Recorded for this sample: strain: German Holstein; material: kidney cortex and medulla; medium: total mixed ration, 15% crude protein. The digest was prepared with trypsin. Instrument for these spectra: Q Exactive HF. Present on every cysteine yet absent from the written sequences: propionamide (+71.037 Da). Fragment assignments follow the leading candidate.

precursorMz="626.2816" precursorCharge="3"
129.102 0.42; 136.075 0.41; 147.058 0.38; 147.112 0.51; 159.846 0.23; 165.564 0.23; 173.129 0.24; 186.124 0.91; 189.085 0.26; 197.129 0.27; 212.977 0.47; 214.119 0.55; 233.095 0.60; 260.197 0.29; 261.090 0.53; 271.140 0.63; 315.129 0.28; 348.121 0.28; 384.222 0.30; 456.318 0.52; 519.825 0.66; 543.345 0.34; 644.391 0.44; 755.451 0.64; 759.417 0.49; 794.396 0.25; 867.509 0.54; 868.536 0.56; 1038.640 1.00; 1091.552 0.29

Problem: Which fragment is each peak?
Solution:
| m/z | ion |
|---|---|
| 147.112 | y1 +K |
| 260.197 | y2 +I |
| 456.318 | y4 +PV |
| 543.345 | y5 +S |
| 644.391 | y6 +T |
| 759.417 | y7 +D |
| 1091.552 | y11 |
| 261.090 | b2 +ME |
| 348.121 | b3 +S |
| 129.102 | y1-18 |
| 233.095 | a2 |
| 136.075 | imm(Y) |

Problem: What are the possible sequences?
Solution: MESYCTSGSTDTSPVIK
Est. probability: 99%
Runners-up: nothing close

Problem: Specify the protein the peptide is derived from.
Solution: D-beta-hydroxybutyrate dehydrogenase, mitochondrial (BDH1, Q02337), residues 285 to 301.